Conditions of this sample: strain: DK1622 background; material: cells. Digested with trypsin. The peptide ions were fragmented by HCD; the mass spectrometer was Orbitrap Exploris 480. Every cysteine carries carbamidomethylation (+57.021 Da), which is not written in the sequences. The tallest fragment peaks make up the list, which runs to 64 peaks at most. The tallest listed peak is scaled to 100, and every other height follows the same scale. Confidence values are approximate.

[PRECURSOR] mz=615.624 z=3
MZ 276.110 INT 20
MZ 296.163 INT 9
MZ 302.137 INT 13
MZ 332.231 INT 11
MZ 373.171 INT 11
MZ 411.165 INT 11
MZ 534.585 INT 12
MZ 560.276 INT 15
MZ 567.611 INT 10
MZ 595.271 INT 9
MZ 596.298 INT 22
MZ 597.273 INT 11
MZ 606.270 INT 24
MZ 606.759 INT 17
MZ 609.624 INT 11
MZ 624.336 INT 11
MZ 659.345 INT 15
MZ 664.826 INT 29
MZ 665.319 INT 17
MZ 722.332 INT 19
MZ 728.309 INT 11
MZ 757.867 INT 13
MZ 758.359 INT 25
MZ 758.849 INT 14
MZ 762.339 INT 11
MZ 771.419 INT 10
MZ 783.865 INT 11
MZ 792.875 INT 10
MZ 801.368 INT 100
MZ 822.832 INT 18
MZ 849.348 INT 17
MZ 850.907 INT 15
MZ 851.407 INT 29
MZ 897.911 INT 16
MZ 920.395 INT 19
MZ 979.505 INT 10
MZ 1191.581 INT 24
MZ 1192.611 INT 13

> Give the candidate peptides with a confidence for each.
GSVSADHPDHAFYEGKK
How sure: secure
Also possible: n/a

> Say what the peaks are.
y3 (332.231); VSAD internal (373.171); SADH internal (411.165); y14^3 (534.585); y15^3 (567.611); y10^2 (596.298); precursor-H2O^3 (609.624); y5 (624.336); y11^2 (664.826); y12^2 (722.332); y13^2 (757.867); y14^2 (801.368); y15^2 (850.907); y15^2 13C (851.407); y8 (979.505); y10 (1191.581)